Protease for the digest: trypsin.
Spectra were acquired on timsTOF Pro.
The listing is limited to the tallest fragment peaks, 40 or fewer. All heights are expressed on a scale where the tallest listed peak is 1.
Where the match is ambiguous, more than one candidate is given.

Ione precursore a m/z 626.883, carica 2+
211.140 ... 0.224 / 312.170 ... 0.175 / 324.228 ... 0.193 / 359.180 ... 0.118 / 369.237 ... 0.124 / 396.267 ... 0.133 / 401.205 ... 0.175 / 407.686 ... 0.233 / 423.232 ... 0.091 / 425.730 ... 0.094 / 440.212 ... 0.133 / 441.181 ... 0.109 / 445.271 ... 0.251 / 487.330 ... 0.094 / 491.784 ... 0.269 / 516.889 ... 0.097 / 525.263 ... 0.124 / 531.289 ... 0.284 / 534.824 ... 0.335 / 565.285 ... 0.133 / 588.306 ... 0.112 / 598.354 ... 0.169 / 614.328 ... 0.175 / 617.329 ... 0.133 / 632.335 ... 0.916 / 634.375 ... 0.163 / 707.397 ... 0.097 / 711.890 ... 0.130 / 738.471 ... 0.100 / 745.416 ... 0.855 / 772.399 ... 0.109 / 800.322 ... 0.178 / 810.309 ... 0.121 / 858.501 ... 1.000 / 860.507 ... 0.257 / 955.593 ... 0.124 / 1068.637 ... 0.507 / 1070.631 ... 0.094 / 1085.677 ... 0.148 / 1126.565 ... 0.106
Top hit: AIPLLITELNR (99%)
Modifications: none
Calculated monoisotopic mass: 1251.7551 Da
Cleavages seen: 5 of 10
Observed mass: 1251.751 Da
Order not shown by the fragments: A1-I2, P3-L4, E8-R11
Marked peaks:
324.228  internal-IPL
531.289  y4
534.824  y9++
614.328  y5-H2O
632.335  y5
745.416  y6
858.501  y7
1068.637  y9